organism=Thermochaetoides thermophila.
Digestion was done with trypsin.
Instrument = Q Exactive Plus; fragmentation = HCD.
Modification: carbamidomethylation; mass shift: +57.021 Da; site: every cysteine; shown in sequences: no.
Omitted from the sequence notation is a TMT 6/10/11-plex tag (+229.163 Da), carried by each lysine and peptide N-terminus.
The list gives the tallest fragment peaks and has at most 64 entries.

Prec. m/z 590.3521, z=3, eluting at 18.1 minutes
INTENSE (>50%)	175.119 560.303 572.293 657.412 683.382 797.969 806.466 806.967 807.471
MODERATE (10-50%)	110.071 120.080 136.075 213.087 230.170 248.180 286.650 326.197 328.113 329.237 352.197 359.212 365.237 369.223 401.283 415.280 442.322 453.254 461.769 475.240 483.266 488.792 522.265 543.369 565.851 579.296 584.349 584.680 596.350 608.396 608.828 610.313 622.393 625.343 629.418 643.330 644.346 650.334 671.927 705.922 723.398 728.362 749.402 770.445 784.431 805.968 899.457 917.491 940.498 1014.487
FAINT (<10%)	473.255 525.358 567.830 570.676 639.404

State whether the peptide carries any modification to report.
No reportable modification.

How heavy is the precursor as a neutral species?
Neutral mass: 1768.034 Da; formula: (m/z − 1.00728) × 3.

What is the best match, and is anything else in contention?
{"ELKPFGIVHDR": "firm, 99%"}

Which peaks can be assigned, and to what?
y(1) at 175.119; y(8) at 940.498; y(10)++ at 705.922; b(1) at 359.212; b(3)++ at 415.280; b(6)++ at 565.851; b(7)++ at 622.393; b(8)++ at 671.927; b(10)++ at 797.969; precursor-H2O+++ at 584.349; precursor-NH3+++ at 584.680; H immonium at 110.071; F immonium at 120.080; whole tag at 230.170

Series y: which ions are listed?
y1, y8 and y10.

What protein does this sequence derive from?
KOW domain-containing protein (CTHT_0013660, G0S1H9, Chaetomium thermophilum), residues 203 to 213.

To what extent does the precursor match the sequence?
Since the calculated m/z is 590.3540, the error works out to -3.2 ppm.

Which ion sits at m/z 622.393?
The ion at m/z 622.393 is b(7)++, corresponding to the first 7 residues (ELKPFGI), charge 2+.